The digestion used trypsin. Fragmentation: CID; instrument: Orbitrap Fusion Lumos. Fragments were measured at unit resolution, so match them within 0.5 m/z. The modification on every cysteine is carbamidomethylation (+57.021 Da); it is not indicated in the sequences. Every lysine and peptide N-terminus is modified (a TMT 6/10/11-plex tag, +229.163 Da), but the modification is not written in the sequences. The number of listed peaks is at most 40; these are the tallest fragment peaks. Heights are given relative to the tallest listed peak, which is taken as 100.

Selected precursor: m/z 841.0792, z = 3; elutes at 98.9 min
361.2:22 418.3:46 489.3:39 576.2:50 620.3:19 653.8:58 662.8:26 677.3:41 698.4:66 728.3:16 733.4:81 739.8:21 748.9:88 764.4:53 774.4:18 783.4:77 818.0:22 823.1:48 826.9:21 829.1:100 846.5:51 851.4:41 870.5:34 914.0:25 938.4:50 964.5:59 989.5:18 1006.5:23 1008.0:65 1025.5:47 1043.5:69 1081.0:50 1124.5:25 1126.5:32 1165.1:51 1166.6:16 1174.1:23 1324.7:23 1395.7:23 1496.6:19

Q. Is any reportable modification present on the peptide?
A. None to report.

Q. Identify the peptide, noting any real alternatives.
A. NYLILCCSAATSSSSTSAGSVR
Estimated probability: 99%

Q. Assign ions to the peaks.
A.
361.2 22 y3+
418.3 46 y4+
489.3 39 y5+
576.2 50 y6+
620.3 19 b3+
653.8 58 unassigned
662.8 26 b9++
677.3 41 y7+
698.4 66 unassigned
728.3 16 unassigned
733.4 81 b4+
739.8 21 b11-H2O++
748.9 88 b11++
764.4 53 y8+
774.4 18 unassigned
783.4 77 b12-H2O++
818.0 22 unassigned
823.1 48 unassigned
826.9 21 b13-H2O++
829.1 100 unassigned
846.5 51 b5+
851.4 41 y9+
870.5 34 b14-H2O++
914.0 25 b15-H2O++
938.4 50 y10+
964.5 59 b16-H2O++
989.5 18 b6-NH3+
1006.5 23 b6+
1008.0 65 y20++
1025.5 47 y11+
1043.5 69 b18-H2O++
1081.0 50 b19++
1124.5 25 b20++
1126.5 32 y12+
1165.1 51 b21-H2O++
1166.6 16 b7+
1174.1 23 b21++
1324.7 23 b9+
1395.7 23 b10+
1496.6 19 b11+